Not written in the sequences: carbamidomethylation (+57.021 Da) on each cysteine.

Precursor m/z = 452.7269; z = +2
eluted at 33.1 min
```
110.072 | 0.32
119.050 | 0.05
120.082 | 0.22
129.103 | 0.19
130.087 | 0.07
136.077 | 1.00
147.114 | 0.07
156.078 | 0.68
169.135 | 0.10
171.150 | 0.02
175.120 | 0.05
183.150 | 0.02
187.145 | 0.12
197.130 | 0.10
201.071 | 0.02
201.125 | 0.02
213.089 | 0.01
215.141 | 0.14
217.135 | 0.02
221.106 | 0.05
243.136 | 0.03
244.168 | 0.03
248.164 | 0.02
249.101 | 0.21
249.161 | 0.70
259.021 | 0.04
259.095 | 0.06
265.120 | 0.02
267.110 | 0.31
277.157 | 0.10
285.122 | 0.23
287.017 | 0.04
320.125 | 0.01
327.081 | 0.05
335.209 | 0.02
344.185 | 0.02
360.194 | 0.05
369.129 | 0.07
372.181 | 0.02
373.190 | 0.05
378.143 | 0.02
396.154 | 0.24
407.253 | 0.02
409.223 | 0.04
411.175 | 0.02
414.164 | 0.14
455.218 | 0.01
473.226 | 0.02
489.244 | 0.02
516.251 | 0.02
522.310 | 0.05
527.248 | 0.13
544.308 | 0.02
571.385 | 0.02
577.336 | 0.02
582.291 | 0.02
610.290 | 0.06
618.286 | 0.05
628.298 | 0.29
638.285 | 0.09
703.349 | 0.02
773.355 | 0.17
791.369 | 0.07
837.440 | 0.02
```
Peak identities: 110.072: imm. H, 136.077: imm. Y, 156.078: y1, 187.145: internal-TL-CO, 197.130: internal-TL-H2O, 215.141: internal-TL, 243.136: internal-LE, 249.161: a2, 259.095: internal-EE, 265.120: internal-YT, 267.110: y2-H2O, 277.157: b2, 285.122: y2, 344.185: internal-TLE, 360.194: b3-H2O, 372.181: internal-LEE, 396.154: y3-H2O, 414.164: y3, 473.226: internal-TLEE, 527.248: y4, 610.290: y5-H2O, 628.298: y5, 773.355: y6-H2O, 791.369: y6
Candidate: IYTLEEH
Estimated probability: 75%
Runners-up: LYTLEEH (25%)
These differ only by I and L, which have the same mass.

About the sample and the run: Organism of origin: Homo sapiens. Fragmentation | HCD.